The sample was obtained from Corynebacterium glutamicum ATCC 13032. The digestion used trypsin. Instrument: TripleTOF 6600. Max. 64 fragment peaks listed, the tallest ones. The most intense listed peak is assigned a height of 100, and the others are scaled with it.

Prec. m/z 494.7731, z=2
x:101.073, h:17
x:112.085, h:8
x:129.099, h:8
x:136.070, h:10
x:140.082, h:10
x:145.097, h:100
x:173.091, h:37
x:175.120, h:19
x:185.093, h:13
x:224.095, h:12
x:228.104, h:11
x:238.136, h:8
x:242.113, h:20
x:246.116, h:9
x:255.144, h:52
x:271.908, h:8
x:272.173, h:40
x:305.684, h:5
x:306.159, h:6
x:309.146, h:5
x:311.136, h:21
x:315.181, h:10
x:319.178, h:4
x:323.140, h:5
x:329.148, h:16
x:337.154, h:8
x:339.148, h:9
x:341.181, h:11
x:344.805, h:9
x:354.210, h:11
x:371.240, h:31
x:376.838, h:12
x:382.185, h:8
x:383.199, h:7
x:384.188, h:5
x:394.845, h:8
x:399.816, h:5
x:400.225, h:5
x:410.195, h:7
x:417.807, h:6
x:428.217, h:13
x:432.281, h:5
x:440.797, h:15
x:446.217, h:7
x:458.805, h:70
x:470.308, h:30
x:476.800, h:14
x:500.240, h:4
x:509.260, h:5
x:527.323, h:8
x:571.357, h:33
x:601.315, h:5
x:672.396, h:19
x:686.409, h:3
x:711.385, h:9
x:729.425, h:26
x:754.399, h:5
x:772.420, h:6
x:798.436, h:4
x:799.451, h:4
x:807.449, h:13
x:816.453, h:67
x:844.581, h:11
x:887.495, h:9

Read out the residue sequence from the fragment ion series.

The precursor has m/z 494.7731 and charge 2+, which gives a neutral mass of 987.532 Da.

With water plus a proton (19.018) as the starting point, the y ladder from the C-terminus reads:
y1 175.120: +156.102 = R
y2 272.173: +97.053 = P
y3 371.240: +99.067 = V
y4 470.308: +99.068 = V
y5 571.357: +101.049 = T
y6 672.396: +101.039 = T
y7 729.425: +57.029 = G
y8 816.453: +87.028 = S
y9 887.495: +71.042 = A
What is left from the last y ion to MH+: 101.04 = T

The match is the peptide TASGTTVVPR. Its calculated mass is 987.535 Da.

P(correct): 0.99
Peaks accounted for: 145.097 [a2], 173.091 [b2], 175.120 [y1], 242.113 [b3-H2O], 255.144 [y2-NH3], 272.173 [y2], 354.210 [y3-NH3], 371.240 [y3], 400.225 [y8-NH3++], 470.308 [y4], 571.357 [y5], 672.396 [y6], 729.425 [y7], 798.436 [y8-H2O], 816.453 [y8], 887.495 [y9]